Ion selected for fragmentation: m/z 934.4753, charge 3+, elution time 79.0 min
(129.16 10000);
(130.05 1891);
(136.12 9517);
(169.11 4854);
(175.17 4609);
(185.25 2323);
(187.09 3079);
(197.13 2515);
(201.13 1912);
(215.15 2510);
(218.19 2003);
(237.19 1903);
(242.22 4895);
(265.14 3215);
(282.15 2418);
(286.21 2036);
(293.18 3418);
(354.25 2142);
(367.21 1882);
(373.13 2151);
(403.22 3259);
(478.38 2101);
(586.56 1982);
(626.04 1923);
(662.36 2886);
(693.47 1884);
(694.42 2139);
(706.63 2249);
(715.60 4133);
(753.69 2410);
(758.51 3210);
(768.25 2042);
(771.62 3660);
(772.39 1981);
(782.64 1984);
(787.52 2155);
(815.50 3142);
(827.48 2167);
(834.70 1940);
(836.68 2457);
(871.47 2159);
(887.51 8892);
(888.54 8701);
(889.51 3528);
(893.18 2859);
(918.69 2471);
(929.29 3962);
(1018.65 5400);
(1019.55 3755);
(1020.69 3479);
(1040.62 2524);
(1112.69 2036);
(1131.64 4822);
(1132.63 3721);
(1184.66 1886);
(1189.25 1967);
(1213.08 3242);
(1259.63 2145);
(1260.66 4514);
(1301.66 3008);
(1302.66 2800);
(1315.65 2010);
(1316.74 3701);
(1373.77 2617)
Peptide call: EYLKDHDTEGLKIQIMPQVWAMR (99%)
Modified residues: none; Intensity explained: 34%; Protein: Isocitrate dehydrogenase [NADP] (MSMEG_1654, A0QSZ3); Organism: Mycolicibacterium smegmatis; Residues the ladder does not order: E1-Y2, L3-L11, P17-Q18, A21-M22
Fragment matches: 136.12 (immonium Y), 175.17 (y1), 265.14 (a2), 282.15 (y4^2+), 293.18 (b2), 662.36 (y5), 706.63 (b12-H2O^2+), 715.60 (b12^2+), 887.51 (y7), 1018.65 (y8), 1019.55 (y8 13C), 1131.64 (y9), 1132.63 (y9 13C), 1213.08 (b20^2+), 1259.63 (y10), 1301.66 (b11), 1302.66 (b11 13C)

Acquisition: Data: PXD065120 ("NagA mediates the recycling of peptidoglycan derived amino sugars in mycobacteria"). Organism of origin: Mycolicibacterium smegmatis. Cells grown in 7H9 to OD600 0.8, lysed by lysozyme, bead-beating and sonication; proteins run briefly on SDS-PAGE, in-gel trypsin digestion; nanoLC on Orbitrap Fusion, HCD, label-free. Experimental condition: material: whole cells; medium: Middlebrook 7H9; time: mid-exponential phase (OD600 0.8); genotype: wild type. The digesting enzyme was trypsin. Data were collected on Orbitrap Fusion. Fragment m/z values are accurate only to about 0.5.